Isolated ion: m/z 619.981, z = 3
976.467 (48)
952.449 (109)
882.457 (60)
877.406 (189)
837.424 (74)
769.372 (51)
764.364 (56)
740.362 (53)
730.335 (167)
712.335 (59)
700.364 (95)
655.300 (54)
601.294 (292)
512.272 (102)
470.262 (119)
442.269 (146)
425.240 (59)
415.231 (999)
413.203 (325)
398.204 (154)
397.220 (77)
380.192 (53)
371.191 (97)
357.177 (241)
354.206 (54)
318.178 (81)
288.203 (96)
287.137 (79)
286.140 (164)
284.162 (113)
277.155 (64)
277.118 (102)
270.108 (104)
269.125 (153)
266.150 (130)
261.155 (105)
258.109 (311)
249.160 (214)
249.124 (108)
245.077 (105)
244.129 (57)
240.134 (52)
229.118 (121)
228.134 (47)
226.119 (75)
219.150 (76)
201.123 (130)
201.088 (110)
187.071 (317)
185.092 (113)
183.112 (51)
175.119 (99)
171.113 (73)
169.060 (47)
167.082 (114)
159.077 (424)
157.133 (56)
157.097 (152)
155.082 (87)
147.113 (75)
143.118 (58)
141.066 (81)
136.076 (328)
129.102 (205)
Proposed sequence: VGEAIPSVEVFEGEPGNK
Match probability: 99%
Close rivals: none in contention
Modified residues: none
Explained intensity: 53%
Taxon: Felis catus
Observed mass: 1856.921 Da
Cleavage: one end was not made by the enzyme
Peak identities:
976.467 (48) = y9
952.449 (109) = n/a
882.457 (60) = b9
877.406 (189) = y8
837.424 (74) = n/a
769.372 (51) = n/a
764.364 (56) = n/a
740.362 (53) = n/a
730.335 (167) = y7
712.335 (59) = n/a
700.364 (95) = n/a
655.300 (54) = n/a
601.294 (292) = y6
512.272 (102) = internal PSVEV
470.262 (119) = b5
442.269 (146) = a5
425.240 (59) = n/a
415.231 (999) = y4
413.203 (325) = internal PSVE
398.204 (154) = y4-NH3
397.220 (77) = y4-H2O
380.192 (53) = n/a
371.191 (97) = internal GEAI
357.177 (241) = b4
354.206 (54) = n/a
318.178 (81) = y3
288.203 (96) = n/a
287.137 (79) = n/a
286.140 (164) = b3
284.162 (113) = internal PSV
277.155 (64) = n/a
277.118 (102) = n/a
270.108 (104) = n/a
269.125 (153) = internal PGN
266.150 (130) = internal PSV-H2O
261.155 (105) = y2
258.109 (311) = internal GEA
249.160 (214) = n/a
249.124 (108) = n/a
245.077 (105) = n/a
244.129 (57) = y2-NH3
240.134 (52) = n/a
229.118 (121) = n/a
228.134 (47) = n/a
226.119 (75) = n/a
219.150 (76) = n/a
201.123 (130) = n/a
201.088 (110) = n/a
187.071 (317) = n/a
185.092 (113) = n/a
183.112 (51) = n/a
175.119 (99) = n/a
171.113 (73) = n/a
169.060 (47) = n/a
167.082 (114) = n/a
159.077 (424) = n/a
157.133 (56) = n/a
157.097 (152) = b2
155.082 (87) = n/a
147.113 (75) = y1
143.118 (58) = n/a
141.066 (81) = n/a
136.076 (328) = n/a
129.102 (205) = a2

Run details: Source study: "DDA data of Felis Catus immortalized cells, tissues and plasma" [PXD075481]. The sample was prepared from Felis catus. Recorded for this sample: material: brain tissue; health: healthy. Protease used: trypsin. Fragmentation was carried out by HCD, with Q Exactive HF as the instrument.